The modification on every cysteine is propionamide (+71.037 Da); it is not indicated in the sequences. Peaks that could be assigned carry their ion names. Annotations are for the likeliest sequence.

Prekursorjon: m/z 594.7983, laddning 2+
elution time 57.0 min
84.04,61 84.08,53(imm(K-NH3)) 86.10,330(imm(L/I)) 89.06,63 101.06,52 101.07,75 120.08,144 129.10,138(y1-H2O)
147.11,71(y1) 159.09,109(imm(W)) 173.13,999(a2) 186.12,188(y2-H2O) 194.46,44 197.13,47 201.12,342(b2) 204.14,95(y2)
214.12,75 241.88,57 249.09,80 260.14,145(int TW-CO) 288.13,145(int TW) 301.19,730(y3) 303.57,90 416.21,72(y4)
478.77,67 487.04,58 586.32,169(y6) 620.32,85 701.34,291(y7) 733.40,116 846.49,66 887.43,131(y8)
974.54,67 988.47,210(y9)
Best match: SITWDGLDPGK
Estimated probability: 0.99
Could also be: none
Molecular formula: C53H81N13O18 | Cleavages seen: 8 of 10 | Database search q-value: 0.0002 | Source protein: Phosphatidylethanolamine-binding protein 1 (PEBP1, P13696) | Position in protein: 52-62 | Species: Bos taurus | Precursor neutral mass: 1187.582 Da | Peptide ends: one end was not made by the enzyme

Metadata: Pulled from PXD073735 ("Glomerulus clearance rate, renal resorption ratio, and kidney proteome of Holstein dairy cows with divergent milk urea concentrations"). This one is from Bos taurus. Sample conditions: strain: German Holstein; material: kidney cortex and medulla; medium: total mixed ration, 15% crude protein. enzyme=trypsin. The instrument in this experiment was Q Exactive HF.